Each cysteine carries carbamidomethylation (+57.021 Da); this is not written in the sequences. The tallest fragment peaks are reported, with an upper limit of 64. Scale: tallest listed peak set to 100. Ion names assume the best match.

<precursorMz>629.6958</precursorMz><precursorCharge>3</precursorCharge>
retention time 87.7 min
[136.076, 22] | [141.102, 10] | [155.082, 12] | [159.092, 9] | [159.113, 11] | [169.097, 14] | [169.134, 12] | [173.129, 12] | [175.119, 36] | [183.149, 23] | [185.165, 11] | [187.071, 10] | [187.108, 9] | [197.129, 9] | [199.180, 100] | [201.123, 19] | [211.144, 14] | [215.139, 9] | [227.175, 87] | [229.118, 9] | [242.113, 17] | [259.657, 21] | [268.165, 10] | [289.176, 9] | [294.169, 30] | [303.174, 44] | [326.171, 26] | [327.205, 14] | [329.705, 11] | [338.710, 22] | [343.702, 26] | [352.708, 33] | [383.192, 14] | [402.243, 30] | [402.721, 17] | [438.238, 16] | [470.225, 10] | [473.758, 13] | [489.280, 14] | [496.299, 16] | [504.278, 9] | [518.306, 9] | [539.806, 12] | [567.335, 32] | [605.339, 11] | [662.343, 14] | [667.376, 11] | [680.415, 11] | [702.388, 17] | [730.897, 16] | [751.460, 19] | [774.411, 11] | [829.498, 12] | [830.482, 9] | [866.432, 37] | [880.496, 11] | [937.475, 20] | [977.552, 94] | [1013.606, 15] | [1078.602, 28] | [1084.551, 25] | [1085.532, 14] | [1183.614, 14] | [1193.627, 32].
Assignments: 175.119 y1 | 496.299 y4 | 567.335 y5 | 680.415 y6 | 751.460 y7 | 880.496 y8 | 977.552 y9 | 489.280 y9^2 | 1078.602 y10 | 539.806 y10^2 | 1193.627 y11 | 702.388 y13^2 | 730.897 y14^2 | 774.411 y15^2 | 227.175 b2 | 199.180 a2 | 155.082 int GP | 173.129 int IS-28 | 183.149 int PL-28 | 201.123 int IS | 211.144 int PL | 229.118 int LD | 242.113 int SGP | 268.165 int GPL | 326.171 int PLD | 327.205 int AIAA | 383.192 int GPLD
Shortlist:
1. ILISGPLDTPEAIAAHLR [almost certain]
Modified residues: none
Formula: C85H143N23O25
Monoisotopic mass: 1886.0625 Da
Mass error: +1.6 ppm
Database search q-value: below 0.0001
From protein: Glycosyl transferase, group 1 family protein (MXAN_7187, Q1CWC3)
Protein positions: 271-288
Neutral mass: 1886.066 Da

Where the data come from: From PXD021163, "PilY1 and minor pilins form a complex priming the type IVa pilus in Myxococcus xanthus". The sample is from Myxococcus xanthus DK 1622. Experimental condition: strain: DK1622 derivative. The protein sample was treated with trypsin for digestion. Acquisition was done on Q Exactive.